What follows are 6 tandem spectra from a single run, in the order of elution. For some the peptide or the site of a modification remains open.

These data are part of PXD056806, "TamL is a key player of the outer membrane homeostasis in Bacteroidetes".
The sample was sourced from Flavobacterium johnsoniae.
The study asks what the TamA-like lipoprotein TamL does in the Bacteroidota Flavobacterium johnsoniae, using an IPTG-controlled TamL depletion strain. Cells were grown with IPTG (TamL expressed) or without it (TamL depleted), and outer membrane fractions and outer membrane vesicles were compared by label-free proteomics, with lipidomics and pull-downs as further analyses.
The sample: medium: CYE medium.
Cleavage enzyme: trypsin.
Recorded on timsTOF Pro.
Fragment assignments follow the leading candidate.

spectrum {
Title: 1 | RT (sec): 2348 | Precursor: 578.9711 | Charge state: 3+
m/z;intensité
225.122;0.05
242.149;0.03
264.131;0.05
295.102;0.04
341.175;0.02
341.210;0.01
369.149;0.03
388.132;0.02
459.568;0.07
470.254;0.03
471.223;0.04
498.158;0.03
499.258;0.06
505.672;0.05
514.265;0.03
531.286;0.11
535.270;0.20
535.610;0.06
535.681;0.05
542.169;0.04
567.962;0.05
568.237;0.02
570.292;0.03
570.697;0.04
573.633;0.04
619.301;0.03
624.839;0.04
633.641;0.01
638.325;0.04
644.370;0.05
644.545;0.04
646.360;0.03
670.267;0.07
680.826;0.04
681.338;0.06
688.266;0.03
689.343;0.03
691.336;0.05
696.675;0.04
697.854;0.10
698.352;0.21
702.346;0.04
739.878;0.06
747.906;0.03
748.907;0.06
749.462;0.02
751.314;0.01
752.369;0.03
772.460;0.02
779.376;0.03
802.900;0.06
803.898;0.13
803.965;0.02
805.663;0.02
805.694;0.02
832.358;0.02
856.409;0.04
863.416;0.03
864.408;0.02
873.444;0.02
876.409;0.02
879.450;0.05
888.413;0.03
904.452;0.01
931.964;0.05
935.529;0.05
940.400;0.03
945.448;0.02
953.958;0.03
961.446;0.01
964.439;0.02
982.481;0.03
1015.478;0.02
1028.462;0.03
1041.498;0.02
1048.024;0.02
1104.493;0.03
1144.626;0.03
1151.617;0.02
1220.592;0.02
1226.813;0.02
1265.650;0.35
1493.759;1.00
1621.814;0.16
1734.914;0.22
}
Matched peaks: 531.286 (y4); 644.370 (y5); 772.460 (y6); 935.529 (y7); 1151.617 (y9); 1265.650 (y10); 697.854 (y11++); 1493.759 (y12); 1621.814 (y13); 242.149 (b2); 470.254 (b4); 514.265 (y4-NH3); 689.343 (y11-NH3++); 802.900 (y13-NH3++); 225.122 (b2-NH3)
Putative IDs:
* LQVENSEYKIQEVR | confident
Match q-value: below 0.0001

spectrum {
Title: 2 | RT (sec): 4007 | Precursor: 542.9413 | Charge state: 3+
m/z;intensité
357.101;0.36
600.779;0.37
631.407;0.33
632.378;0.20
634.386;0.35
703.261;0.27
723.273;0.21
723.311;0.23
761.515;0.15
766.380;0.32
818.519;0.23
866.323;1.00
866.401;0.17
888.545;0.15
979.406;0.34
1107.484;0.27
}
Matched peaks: 818.519 (y7); 866.323 (b8); 979.406 (b9); 1107.484 (b10)
Putative IDs:
* DGYRDDSGIQFLIK | fairly confident
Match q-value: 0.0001

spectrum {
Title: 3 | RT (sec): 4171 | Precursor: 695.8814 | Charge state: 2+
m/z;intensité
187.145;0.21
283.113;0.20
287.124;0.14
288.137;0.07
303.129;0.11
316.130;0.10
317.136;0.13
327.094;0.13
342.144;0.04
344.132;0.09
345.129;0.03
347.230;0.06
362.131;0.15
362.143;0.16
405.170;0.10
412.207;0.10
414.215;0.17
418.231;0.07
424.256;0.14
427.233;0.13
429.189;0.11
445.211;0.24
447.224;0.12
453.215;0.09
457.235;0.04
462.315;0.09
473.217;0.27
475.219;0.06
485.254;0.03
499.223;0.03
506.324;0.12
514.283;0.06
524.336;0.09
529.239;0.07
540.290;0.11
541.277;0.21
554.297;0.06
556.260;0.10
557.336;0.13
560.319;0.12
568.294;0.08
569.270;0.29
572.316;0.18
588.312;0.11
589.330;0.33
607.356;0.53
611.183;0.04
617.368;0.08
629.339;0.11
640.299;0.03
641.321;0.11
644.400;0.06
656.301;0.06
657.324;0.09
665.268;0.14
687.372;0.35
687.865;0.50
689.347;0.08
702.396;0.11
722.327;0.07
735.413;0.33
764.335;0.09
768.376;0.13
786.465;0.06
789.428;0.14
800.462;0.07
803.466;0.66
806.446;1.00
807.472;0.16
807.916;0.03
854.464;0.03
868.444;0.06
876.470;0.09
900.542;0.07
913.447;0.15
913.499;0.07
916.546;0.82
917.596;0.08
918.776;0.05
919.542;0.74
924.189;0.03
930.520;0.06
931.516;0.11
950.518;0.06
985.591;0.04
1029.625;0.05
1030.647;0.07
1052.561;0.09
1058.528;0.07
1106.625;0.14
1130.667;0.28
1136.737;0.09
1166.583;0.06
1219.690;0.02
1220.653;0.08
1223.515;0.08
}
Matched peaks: 347.230 (y3); 589.330 (y5); 803.466 (y7); 916.546 (y8); 1029.625 (y9); 1130.667 (y10); 362.143 (b3); 475.219 (b4); 588.312 (b5); 689.347 (b6); 557.336 (y10-NH3++); 344.132 (b3-H2O); 447.224 (a4); 687.372 (precursor-NH3++)
Putative IDs:
* METILTIQNLSK | confident
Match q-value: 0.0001
Likely co-fragmented peptide: TANWLAQGYVLR [z=2] - 473.217 (b4); 607.356 (y5); 735.413 (y6); 806.446 (y7)

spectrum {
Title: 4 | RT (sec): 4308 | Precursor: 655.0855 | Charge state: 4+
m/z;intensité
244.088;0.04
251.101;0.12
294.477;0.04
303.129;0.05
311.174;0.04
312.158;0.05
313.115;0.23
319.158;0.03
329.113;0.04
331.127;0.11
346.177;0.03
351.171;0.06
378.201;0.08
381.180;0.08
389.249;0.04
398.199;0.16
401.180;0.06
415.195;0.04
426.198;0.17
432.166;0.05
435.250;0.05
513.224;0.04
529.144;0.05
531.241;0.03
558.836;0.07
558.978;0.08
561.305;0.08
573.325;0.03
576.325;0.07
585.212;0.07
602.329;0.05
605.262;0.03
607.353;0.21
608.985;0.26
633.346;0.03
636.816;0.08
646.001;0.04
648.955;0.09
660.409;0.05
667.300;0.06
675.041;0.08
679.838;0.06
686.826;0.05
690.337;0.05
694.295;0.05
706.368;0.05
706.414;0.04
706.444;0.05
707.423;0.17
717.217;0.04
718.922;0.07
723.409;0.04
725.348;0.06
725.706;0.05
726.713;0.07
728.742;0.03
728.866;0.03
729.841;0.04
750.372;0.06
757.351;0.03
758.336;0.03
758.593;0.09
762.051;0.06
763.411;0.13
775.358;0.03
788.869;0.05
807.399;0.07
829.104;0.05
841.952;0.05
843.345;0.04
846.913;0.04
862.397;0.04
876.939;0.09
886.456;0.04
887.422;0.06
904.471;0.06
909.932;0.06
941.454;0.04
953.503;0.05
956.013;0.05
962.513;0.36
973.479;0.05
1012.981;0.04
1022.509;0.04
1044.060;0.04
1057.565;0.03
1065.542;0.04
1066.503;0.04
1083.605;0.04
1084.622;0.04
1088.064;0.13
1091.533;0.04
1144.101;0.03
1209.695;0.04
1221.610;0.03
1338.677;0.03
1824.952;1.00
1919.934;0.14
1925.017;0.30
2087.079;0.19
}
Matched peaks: 389.249 (y3); 607.353 (y5); 706.414 (y6); 1209.695 (y10); 718.922 (y12++); 1824.952 (y16); 608.985 (y16+++); 962.513 (y17++); 2087.079 (y18); 1044.060 (y18++); 1144.101 (y20++); 331.127 (b4); 531.241 (b6); 694.295 (b7); 904.471 (y16-NH3++); 953.503 (y17-H2O++); 313.115 (b4-H2O); 426.198 (b5-H2O); 513.224 (b6-H2O); 775.358 (b8-H2O); 303.129 (a4)
Putative IDs:
* DGASISYVGSDENIKEFVVFANKK | fairly confident
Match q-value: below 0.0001

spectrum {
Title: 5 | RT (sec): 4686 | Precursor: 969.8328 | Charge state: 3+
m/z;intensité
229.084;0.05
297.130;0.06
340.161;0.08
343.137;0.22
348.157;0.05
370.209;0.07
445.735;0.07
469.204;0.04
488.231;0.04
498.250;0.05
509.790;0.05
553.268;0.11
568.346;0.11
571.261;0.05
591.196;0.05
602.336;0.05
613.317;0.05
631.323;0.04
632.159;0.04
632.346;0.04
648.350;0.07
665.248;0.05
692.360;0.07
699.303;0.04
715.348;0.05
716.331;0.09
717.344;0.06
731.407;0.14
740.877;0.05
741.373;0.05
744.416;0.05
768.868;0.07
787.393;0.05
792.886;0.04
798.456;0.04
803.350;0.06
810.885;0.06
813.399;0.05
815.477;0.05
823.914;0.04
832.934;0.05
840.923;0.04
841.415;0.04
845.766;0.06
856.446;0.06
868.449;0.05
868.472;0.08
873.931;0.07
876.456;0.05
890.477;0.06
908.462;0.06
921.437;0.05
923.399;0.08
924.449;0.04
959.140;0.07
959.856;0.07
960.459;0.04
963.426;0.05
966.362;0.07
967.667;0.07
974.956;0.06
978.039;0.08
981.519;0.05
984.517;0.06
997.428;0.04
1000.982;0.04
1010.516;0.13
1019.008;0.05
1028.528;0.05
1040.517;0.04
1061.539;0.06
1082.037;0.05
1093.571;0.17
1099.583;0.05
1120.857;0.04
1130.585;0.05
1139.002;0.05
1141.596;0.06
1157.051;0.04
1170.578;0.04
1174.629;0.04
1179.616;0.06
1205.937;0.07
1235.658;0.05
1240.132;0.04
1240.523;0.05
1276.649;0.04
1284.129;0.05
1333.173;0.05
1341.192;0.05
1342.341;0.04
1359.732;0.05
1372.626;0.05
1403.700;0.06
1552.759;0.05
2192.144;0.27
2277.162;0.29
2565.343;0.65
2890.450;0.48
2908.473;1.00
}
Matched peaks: 568.346 (y5); 731.407 (y6); 1093.571 (y9); 981.519 (y18++); 2277.162 (y21); 631.323 (b6); 823.914 (y15-NH3++); 1082.037 (y20-NH3++); 1130.585 (y21-NH3++); 1179.616 (y22-H2O++); 613.317 (b6-H2O)
Putative IDs:
* LTDTTVPAFNIAIASNNASFQYPNLPK | tentative

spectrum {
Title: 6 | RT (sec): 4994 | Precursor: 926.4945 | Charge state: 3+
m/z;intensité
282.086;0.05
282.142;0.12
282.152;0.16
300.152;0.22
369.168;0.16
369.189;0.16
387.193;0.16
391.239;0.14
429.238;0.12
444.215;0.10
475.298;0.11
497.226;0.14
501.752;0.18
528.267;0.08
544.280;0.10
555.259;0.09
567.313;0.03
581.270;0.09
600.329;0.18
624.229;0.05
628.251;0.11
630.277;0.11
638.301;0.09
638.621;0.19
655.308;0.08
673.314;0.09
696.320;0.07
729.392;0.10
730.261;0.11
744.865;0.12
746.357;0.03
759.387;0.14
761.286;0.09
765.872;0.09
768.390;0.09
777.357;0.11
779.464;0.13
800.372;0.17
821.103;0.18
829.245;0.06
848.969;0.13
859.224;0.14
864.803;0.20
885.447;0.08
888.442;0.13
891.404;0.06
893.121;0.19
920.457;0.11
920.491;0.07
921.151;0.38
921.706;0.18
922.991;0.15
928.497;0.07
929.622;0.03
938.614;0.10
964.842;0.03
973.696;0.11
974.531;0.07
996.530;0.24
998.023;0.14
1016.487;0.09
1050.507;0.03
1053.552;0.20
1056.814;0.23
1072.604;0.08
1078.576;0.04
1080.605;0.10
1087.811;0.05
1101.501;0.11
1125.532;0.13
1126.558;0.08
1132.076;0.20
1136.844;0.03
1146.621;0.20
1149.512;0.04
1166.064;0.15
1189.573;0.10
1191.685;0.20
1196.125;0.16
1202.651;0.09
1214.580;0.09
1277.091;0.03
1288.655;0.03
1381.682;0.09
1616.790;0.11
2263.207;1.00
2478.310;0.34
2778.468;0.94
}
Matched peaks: 920.457 (y8); 1146.621 (y10); 922.991 (y16++); 996.530 (y17++); 2263.207 (y20); 1196.125 (y21++); 2478.310 (y22); 300.152 (b3); 387.193 (b4); 673.314 (b7); 1288.655 (b12); 282.142 (b3-H2O); 369.168 (b4-H2O); 497.226 (b5-H2O); 655.308 (b7-H2O); 768.390 (b8-H2O); 920.491 (precursor-H2O+++)
Putative IDs:
* EGISQGTLFIEIDEVLLESDKTNVK | fairly confident
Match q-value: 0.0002